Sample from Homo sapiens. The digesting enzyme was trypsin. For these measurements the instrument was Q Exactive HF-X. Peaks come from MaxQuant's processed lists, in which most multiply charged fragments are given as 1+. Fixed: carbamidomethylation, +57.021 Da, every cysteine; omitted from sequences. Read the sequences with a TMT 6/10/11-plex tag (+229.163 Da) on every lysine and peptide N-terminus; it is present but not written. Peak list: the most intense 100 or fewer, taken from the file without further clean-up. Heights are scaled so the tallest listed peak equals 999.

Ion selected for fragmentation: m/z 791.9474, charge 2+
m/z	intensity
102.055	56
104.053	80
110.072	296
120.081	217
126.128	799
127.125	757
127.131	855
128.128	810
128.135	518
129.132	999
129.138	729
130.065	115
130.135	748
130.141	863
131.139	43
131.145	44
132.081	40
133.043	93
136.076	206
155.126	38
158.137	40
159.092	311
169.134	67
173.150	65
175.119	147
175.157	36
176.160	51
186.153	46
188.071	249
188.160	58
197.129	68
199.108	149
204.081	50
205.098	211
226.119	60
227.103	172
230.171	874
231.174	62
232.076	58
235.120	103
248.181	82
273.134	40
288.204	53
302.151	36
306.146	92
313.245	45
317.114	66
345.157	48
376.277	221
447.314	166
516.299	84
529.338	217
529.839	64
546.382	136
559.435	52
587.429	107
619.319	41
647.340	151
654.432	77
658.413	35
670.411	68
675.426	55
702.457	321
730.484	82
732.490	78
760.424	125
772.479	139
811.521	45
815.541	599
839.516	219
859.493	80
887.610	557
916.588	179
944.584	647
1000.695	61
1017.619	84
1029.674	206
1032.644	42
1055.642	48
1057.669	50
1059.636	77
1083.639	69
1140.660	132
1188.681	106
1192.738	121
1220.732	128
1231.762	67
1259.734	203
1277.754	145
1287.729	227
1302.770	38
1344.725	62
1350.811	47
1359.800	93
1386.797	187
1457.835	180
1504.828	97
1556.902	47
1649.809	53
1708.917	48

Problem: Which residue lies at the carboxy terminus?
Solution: Residue: tryptophan (W).

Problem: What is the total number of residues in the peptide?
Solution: Peptide length = 9 residues.

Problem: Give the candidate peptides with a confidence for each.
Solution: KLDELYGTW (99%)

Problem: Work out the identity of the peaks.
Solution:
immonium E	102.06
reporter ion	126.13
reporter ion	127.13
reporter ion	127.13
reporter ion	128.13
reporter ion	128.14
reporter ion	129.13
reporter ion	129.14
reporter ion	130.14
reporter ion	130.14
reporter ion	131.14
reporter ion	131.15
immonium Y	136.08
immonium W	159.09
y1	205.10
tag ion	230.17
tag ion 13C	231.17
y2	306.15
y3-18	345.16
b5^2	529.34
b5^2 13C	529.84
a1	559.44
b1	587.43
b3	815.54
a4	916.59
b4	944.58
a5	1029.67
b5	1057.67
a6	1192.74
b6	1220.73
b7-18	1259.73
b7	1277.75